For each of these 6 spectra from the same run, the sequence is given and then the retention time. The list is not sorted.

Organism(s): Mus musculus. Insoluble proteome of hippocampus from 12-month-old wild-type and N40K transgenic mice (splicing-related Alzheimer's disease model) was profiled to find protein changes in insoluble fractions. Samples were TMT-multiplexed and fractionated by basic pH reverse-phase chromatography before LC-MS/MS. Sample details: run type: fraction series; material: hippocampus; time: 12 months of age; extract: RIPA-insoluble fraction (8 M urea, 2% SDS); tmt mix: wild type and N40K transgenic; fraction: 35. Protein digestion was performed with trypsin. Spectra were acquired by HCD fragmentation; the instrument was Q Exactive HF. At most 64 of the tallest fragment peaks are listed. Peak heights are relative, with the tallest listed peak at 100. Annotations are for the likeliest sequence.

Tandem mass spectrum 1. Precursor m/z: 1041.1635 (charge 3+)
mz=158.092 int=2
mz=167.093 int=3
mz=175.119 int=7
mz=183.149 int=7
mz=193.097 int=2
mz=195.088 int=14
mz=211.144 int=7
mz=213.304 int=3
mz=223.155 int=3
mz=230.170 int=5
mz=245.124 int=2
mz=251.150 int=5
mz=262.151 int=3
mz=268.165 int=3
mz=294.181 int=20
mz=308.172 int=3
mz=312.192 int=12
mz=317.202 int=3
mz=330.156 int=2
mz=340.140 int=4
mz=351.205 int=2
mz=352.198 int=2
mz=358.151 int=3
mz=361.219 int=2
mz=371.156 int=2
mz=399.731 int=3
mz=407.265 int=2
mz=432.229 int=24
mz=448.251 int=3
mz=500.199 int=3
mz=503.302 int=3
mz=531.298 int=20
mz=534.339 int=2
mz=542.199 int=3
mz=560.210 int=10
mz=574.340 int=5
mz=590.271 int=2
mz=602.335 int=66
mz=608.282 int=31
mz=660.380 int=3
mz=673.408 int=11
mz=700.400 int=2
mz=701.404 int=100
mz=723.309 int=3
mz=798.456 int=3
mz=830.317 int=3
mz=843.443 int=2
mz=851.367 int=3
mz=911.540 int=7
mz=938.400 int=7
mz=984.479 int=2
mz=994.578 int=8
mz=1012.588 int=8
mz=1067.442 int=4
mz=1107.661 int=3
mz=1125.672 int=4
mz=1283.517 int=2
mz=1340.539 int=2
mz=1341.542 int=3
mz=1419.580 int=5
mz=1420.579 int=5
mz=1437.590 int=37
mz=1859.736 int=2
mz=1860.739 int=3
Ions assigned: y1 +R at 175.119 | y2 +S at 262.151 | y3 +V at 361.219 | y4 +S at 448.251 | y5 +C(+57.02) at 608.282 | y6 +D at 723.309 | y8 +GA at 851.367 | y9 +S at 938.400 | y10 +E at 1067.442 | y12 +SE at 1283.517 | y13 +G at 1340.539 | y14 +P at 1437.590 | y18 at 1859.736 | b1 +(+229.16)-S at 317.202 | b2 +D at 432.229 | b3 +V at 531.298 | b4 +A at 602.335 | b5 +V at 701.404 | b6 +P at 798.456 | b7 +L at 911.540 | b8 +T at 1012.588 | b9 +L at 1125.672 | b11^2+ +HG at 660.380 | y1-NH3 at 158.092 | y2-NH3 at 245.124 | y5-H2O at 590.271 | y14-H2O at 1419.580 | b8-H2O at 994.578 | b9-H2O at 1107.661 | a3 at 503.302 | a4 at 574.340 | a5 at 673.408 | internal HG-CO at 167.093 | internal PL-CO at 183.149 | internal HG at 195.088 | internal PL at 211.144 | internal LH-CO at 223.155 | internal LH at 251.150 | internal AVP at 268.165 | internal PLT-H2O at 294.181 | internal LHG at 308.172 | internal PLT at 312.192 | internal TLH at 352.198 | internal HGY at 358.151 | internal PGSE at 371.156 | internal PGSEE at 500.199 | tag ion at 230.170 | y13 isotope at 1341.542 | y14-H2O isotope at 1420.579 | y18 isotope at 1860.739
Interpretation: (+229.16)-SDVAVPLTLHGYSDPGSEESGADC(+57.02)SVSR
Confidence: confident, 99%
Runners-up: none found
tR = 58.7 min

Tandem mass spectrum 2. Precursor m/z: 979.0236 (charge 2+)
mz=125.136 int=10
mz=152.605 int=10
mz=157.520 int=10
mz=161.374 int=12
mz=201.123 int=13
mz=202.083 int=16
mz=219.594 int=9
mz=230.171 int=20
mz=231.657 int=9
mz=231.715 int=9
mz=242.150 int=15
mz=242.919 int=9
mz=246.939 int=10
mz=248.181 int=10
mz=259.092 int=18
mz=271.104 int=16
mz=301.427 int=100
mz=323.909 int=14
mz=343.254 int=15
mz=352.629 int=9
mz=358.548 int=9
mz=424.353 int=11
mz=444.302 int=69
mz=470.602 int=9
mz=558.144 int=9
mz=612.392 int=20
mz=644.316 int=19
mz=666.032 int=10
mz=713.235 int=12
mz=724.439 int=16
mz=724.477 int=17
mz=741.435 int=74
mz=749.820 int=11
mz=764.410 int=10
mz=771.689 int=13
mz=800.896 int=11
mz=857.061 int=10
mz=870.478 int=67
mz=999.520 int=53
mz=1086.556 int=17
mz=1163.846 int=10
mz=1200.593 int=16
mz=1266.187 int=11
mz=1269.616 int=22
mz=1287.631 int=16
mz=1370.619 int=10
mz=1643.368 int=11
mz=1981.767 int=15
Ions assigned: b1 +(+229.16)-L at 343.254 | b2 +T at 444.302 | b4 +PA at 612.392 | b5 +E at 741.435 | b6 +E at 870.478 | b7 +E at 999.520 | b8 +S at 1086.556 | b9 +N at 1200.593 | b10 +S at 1287.631 | b10-H2O at 1269.616 | internal SL at 201.123 | internal SN at 202.083 | internal LQ at 242.150 | internal EE at 259.092 | tag ion at 230.171
Interpretation: (+229.16)-LTPAEEESNSLQLLSP
Confidence: confident, 99%
Runners-up: none found
tR = 88.7 min

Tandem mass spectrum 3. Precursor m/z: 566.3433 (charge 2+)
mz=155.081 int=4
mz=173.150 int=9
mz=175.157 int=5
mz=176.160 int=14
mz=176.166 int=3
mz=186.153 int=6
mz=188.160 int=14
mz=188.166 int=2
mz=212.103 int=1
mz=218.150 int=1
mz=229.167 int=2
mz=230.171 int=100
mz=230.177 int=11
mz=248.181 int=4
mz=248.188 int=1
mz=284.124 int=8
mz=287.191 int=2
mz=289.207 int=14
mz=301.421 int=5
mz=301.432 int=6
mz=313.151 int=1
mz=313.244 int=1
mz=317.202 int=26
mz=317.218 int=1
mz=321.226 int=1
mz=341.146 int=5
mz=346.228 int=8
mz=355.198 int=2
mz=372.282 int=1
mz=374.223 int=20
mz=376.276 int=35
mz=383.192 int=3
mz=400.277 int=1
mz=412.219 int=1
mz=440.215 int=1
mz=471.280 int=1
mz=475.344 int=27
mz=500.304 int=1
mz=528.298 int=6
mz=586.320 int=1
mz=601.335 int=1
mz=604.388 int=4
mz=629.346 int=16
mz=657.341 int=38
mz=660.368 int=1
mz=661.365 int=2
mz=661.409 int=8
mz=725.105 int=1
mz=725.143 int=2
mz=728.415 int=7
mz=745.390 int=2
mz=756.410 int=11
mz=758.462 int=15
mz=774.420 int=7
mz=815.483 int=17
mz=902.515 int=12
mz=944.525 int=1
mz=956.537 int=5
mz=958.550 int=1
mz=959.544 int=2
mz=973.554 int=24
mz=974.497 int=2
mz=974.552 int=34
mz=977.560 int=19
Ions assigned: y1 +K(+229.16) at 376.276 | y2 +V at 475.344 | y3 +E at 604.388 | y4 +G at 661.409 | y5 +P at 758.462 | y6 +G at 815.483 | b1 +(+229.16)-S at 317.202 | b2 +G at 374.223 | b3 +P at 471.280 | b4 +G at 528.298 | b5 +E at 657.341 | b6 +V at 756.410 | a1 at 289.207 | a2 at 346.228 | a4 at 500.304 | a5 at 629.346 | a6 at 728.415 | internal GPG at 212.103 | internal PGE at 284.124 | internal GPGE at 341.146 | internal PGEV at 383.192 | tag ion at 230.171
Interpretation: (+229.16)-SGPGEVK(+229.16)
Confidence: confident, 99%
Runners-up: none found
tR = 22.4 min

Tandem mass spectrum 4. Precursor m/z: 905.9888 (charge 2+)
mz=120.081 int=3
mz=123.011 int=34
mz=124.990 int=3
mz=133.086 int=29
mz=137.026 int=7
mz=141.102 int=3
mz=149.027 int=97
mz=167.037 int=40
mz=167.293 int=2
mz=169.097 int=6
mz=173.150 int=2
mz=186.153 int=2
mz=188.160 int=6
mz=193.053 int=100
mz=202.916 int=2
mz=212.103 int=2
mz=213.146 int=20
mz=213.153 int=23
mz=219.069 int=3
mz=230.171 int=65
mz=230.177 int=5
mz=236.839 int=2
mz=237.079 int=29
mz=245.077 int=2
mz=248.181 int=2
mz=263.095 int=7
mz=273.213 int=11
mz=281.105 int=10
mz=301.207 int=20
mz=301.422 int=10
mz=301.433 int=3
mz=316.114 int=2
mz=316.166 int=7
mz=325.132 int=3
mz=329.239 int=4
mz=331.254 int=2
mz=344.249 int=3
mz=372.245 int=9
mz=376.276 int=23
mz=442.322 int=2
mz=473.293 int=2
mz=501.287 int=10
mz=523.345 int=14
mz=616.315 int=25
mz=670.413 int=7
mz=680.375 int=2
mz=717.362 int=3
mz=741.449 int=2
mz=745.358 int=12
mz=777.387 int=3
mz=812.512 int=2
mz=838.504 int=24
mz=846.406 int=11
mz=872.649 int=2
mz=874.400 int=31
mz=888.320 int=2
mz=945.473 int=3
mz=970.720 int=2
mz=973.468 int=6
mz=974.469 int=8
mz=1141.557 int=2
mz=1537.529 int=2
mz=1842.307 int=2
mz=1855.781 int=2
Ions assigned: y1 +K(+229.16) at 376.276 | y2 +F at 523.345 | y3 +F at 670.413 | y4 +A at 741.449 | y5 +P at 838.504 | b1 +(+229.16)-A at 301.207 | b2 +A at 372.245 | b3 +E at 501.287 | b4 +D at 616.315 | b5 +E at 745.358 | b6 +E at 874.400 | b7 +V at 973.468 | b9 +PA at 1141.557 | a1 at 273.213 | a2 at 344.249 | a3 at 473.293 | a5 at 717.362 | a6 at 846.406 | a7 at 945.473 | internal AED at 316.114 | internal PAF at 316.166 | imm F at 120.081 | tag ion at 230.171
Interpretation: (+229.16)-AAEDEEVPAFFK(+229.16)
Confidence: confident, 99%
Runners-up: none found
tR = 75.4 min

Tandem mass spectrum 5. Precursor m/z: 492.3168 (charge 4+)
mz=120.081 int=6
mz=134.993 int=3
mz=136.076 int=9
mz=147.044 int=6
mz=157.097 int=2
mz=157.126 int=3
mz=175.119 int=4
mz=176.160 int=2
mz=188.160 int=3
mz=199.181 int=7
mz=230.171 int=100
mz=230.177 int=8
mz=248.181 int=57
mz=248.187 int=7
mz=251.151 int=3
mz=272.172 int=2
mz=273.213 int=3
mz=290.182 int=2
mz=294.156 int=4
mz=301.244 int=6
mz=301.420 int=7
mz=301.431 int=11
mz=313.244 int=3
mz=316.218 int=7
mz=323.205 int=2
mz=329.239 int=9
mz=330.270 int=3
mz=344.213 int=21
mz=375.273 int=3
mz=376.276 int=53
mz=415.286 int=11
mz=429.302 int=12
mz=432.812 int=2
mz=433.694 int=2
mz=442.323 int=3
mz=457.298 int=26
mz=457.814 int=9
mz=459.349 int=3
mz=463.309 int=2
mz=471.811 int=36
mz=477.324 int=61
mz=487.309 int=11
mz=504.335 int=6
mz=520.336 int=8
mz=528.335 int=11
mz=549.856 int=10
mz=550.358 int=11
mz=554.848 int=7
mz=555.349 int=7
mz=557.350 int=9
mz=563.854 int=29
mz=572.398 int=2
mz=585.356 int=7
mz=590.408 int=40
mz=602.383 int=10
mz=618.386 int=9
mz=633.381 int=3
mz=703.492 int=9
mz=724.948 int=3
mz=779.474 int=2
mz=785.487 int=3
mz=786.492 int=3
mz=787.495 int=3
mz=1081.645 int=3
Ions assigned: y1 +K(+229.16) at 376.276 | y2 +T at 477.324 | y3 +L at 590.408 | y4 +L at 703.492 | b1 +(+229.16)-N at 344.213 | b2 +I at 457.298 | b3 +A at 528.335 | b4 +G at 585.356 | b5^2+ +K(+229.16) at 471.811 | b6^2+ +P at 520.336 | b7^2+ +S at 563.854 | y3-H2O at 572.398 | b7-H2O^2+ at 554.848 | a1 at 316.218 | a2 at 429.302 | internal HL at 251.151 | internal GK(+229.16) at 415.286 | tag ion at 230.171 | b7-H2O^2+ isotope at 555.349
Interpretation: (+229.16)-NIAGK(+229.16)PSHLLTK(+229.16)
Confidence: confident, 99%
Runners-up: none found
tR = 43.6 min

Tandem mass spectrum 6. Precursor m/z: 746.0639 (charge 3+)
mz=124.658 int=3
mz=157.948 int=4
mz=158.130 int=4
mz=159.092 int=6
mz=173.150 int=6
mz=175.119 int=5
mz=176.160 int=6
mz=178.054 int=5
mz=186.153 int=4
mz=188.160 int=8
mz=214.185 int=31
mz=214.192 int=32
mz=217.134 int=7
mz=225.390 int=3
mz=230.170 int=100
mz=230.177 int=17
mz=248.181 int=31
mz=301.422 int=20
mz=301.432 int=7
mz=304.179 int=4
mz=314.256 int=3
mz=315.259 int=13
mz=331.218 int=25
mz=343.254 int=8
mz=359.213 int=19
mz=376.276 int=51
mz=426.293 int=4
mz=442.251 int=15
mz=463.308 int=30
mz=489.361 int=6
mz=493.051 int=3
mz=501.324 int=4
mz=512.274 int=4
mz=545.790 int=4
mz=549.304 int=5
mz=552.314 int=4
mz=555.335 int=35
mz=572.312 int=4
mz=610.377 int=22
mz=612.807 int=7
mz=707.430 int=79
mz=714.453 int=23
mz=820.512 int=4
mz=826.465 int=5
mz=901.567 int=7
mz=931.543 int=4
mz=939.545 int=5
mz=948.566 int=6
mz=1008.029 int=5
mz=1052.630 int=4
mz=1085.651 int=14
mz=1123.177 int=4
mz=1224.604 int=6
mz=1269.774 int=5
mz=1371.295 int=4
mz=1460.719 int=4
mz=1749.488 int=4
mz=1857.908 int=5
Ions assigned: y1 +K(+229.16) at 376.276 | y2 +S at 463.308 | y3 +F at 610.377 | y4 +P at 707.430 | y5 +L at 820.512 | y6 +Q at 948.566 | b1 +(+229.16)-E at 359.213 | y6-NH3 at 931.543 | b2-CH4SO at 442.251 | b3-CH4SO at 555.335 | b9-CH4SO at 1224.604 | a1 at 331.218 | tag ion at 230.170
Interpretation: (+229.16)-EM(+15.99)IPGRDEDQLPFSK(+229.16)
Confidence: confident, 98%
Runners-up: none found
tR = 53.6 min